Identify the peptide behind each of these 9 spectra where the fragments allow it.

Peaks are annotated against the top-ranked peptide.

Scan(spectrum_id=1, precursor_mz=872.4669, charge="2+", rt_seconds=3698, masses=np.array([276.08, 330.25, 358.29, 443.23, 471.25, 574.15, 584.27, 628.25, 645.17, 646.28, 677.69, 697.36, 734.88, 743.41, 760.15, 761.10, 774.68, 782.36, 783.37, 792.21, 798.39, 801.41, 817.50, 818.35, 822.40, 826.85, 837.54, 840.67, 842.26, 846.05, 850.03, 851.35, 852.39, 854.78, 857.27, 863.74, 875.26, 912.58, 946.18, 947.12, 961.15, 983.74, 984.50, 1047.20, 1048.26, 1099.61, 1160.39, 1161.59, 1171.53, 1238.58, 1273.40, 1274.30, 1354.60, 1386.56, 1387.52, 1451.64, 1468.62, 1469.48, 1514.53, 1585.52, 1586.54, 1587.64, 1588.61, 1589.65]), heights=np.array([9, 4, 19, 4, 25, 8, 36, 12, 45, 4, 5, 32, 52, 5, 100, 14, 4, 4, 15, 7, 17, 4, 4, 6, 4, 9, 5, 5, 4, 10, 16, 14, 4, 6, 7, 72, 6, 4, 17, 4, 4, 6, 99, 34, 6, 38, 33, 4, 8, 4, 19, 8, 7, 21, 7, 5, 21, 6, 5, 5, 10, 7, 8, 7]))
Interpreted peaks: no assignments
Candidates, best first: no peptide assigned

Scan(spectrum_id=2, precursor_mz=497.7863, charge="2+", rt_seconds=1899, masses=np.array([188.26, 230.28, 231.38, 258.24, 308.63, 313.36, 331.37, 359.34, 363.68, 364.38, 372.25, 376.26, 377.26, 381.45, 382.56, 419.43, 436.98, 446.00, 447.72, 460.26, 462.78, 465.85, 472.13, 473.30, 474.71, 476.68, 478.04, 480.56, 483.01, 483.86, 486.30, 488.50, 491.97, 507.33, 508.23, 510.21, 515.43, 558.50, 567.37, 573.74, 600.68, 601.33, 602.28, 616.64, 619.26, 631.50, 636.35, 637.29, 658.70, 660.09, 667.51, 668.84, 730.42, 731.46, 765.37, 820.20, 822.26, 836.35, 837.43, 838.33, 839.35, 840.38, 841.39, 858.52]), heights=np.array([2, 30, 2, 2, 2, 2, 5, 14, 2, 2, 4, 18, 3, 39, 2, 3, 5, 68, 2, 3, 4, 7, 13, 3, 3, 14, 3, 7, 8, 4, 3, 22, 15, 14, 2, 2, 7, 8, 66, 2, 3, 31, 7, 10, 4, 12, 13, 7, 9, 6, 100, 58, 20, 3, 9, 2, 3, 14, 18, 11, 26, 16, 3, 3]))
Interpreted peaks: no assignments
Candidates, best first: none found

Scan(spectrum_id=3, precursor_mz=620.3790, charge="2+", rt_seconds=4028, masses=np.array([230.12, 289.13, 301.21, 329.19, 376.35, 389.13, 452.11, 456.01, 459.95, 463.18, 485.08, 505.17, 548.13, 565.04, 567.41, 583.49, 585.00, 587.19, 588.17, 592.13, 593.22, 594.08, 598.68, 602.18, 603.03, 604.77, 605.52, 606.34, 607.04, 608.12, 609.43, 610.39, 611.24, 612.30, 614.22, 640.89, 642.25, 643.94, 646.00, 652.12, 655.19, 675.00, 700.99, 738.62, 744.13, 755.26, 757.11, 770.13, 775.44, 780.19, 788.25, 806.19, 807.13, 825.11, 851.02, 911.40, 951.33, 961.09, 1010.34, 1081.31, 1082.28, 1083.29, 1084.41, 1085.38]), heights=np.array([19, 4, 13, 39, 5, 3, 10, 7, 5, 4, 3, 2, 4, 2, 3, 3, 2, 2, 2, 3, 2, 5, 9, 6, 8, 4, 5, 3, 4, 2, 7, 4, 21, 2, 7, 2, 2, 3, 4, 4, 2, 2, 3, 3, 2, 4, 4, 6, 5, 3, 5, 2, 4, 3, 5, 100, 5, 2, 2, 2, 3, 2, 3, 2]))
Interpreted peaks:
376.35 y1 +K[TMT6plex]
463.18 y2 +S
911.40 y6
329.19 b1 +[TMT6plex]-V
301.21 a1
611.24 prec-18^2+
Candidates, best first:
#1 [TMT6plex]-VPGFFSK[TMT6plex], tentative

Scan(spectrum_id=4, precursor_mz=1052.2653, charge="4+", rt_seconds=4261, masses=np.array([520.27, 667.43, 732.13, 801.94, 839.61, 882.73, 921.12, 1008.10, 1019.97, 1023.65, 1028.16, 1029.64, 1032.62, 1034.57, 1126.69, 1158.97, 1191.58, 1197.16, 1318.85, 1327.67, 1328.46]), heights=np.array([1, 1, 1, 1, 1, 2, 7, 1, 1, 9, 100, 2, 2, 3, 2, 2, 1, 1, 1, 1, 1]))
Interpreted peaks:
1158.97 y22^3+
1023.65 b11^2+
921.12 b15^3+
1028.16 prec-98^4+
Candidates, best first:
#1 [TMT6plex]-EEEDK[TMT6plex]EDEEK[TMT6plex]PK[TMT6plex]IEDVGS[Phospho]DEEDDSGK[TMT6plex], leaning
#2 [TMT6plex]-EEEDK[TMT6plex]EDEEK[TMT6plex]PK[TMT6plex]IEDVGSDEEDDS[Phospho]GK[TMT6plex], doubtful
Same sequence; the site is what is uncertain.

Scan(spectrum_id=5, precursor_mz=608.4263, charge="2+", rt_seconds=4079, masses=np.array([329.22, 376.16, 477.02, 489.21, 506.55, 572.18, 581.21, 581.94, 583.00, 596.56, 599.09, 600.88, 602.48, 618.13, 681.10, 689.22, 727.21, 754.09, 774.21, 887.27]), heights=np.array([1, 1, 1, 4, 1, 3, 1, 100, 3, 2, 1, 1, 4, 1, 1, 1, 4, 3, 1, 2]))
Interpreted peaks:
489.21 y2 +LK[TMT6plex]
602.48 y3 +I
727.21 b5
Candidates, best first:
#1 [TMT6plex]-IIASILK[TMT6plex], doubtful
#2 [TMT6plex]-ALLLSLK[TMT6plex], doubtful
#3 [TMT6plex]-ALLISLK[TMT6plex], doubtful
#4 [TMT6plex]-VVSVLIK[TMT6plex], doubtful

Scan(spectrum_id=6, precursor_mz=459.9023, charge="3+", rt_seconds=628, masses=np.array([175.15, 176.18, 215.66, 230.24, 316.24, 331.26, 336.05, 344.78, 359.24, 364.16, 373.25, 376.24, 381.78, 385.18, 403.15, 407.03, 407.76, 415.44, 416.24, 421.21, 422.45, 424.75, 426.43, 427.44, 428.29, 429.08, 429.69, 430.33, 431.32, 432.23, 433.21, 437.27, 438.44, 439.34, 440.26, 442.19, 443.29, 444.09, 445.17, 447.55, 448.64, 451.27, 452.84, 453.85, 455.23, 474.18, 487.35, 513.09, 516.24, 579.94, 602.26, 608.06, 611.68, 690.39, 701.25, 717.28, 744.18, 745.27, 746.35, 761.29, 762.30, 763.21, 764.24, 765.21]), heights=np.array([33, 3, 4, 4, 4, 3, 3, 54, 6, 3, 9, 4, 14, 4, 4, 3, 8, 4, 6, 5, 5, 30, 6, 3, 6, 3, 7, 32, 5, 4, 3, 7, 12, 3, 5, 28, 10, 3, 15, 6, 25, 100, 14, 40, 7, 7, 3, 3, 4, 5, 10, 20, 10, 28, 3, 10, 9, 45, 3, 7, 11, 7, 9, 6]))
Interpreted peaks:
175.15 y1 +R
316.24 y6^2+
344.78 y7^2+ +G
452.84 y9^2+ +TD
359.24 b1 +[TMT6plex]-E
474.18 b2 +D
690.39 b4 +TD
424.75 b6^2+ +GT
602.26 b10^2+
442.19 y4-17
451.27 b7-18^2+
453.85 prec-18^3+
443.29 y4-17 isotope
Candidates, best first:
#1 [TMT6plex]-EDTDGTAGARR, fairly confident
Intensity explained: 48% | Bond coverage: 6 of 10

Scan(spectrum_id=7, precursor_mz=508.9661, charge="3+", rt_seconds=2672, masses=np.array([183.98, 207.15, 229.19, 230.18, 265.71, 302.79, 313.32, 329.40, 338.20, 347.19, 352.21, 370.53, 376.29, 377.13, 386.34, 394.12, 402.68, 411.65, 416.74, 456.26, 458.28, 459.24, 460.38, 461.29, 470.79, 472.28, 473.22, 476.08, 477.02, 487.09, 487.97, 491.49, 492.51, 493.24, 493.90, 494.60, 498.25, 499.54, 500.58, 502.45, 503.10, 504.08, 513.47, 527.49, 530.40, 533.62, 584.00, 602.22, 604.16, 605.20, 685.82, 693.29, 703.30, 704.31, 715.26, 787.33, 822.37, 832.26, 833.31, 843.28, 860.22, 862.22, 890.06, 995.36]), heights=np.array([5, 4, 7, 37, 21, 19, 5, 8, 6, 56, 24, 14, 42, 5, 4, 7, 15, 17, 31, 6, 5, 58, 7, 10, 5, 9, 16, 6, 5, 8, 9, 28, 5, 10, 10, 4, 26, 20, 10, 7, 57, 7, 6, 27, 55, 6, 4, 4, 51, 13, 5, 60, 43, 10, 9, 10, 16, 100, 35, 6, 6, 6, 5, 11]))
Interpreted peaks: no assignments
Candidates, best first: none found

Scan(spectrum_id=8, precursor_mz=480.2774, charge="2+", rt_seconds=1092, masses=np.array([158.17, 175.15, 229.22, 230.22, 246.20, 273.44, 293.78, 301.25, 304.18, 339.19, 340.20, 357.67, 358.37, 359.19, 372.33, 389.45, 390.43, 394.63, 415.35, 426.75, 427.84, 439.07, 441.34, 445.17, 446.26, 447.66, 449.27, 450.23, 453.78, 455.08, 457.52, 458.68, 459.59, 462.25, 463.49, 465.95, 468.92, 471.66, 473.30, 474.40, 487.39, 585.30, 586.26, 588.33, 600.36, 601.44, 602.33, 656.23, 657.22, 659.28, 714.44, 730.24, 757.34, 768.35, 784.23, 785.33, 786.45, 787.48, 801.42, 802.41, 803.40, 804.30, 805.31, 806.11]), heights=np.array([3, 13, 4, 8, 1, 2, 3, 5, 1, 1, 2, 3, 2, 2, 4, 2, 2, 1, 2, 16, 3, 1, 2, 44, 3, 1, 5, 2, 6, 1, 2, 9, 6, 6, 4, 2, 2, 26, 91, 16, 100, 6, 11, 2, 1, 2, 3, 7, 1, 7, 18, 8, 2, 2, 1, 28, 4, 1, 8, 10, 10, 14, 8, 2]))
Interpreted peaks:
175.15 y1 +R
473.30 y4 +VQA
659.28 y6 +AD
301.25 b1 +[TMT6plex]-A
372.33 b2 +A
487.39 b3 +D
586.26 b4 +V
714.44 b5 +Q
785.33 b6 +A
158.17 y1-17
229.22 y2-17
474.40 y4 isotope
786.45 b6 isotope
Candidates, best first:
#1 [TMT6plex]-AADVQAR, fairly confident
Intensity explained: 54% | Bond coverage: 6 of 6

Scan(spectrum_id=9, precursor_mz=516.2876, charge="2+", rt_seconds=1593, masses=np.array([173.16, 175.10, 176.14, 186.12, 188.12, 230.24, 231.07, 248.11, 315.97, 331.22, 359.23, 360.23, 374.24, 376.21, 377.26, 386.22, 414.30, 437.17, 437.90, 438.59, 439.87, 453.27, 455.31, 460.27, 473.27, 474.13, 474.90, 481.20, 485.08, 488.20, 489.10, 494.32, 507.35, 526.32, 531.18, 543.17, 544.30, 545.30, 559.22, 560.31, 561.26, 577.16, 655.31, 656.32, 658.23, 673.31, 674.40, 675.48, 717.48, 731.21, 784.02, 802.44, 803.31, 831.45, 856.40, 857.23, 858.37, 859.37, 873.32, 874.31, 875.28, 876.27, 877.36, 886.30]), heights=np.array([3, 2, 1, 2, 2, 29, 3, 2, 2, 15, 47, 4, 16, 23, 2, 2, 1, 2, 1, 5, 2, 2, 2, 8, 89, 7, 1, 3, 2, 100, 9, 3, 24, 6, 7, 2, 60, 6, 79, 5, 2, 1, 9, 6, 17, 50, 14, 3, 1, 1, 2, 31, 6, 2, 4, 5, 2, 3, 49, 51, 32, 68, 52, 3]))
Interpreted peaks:
175.10 y1 +R
488.20 y4 +ELA
559.22 y5 +A
673.31 y6 +N
473.27 b2 +[TMT6plex]-EN
544.30 b3 +A
526.32 b3-18
331.22 a1
359.23 y3 or b1
655.31 b4-18 or y6-18
507.35 prec-18^2+
474.13 b2 isotope
489.10 y4 isotope
545.30 b3 isotope
560.31 y5 isotope
674.40 y6 isotope
Candidates, best first:
#1 [TMT6plex]-ENAELAR, doubtful
#2 [TMT6plex]-EAELNAR, doubtful
Another sequence also explains some of the peaks.

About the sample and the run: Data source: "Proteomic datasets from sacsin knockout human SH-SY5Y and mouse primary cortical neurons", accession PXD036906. The origin of the sample is Mus musculus. The peptides come from proteins digested with trypsin. MS2 fragmentation method: CID. Expect fragment mass errors of up to 0.5 m/z.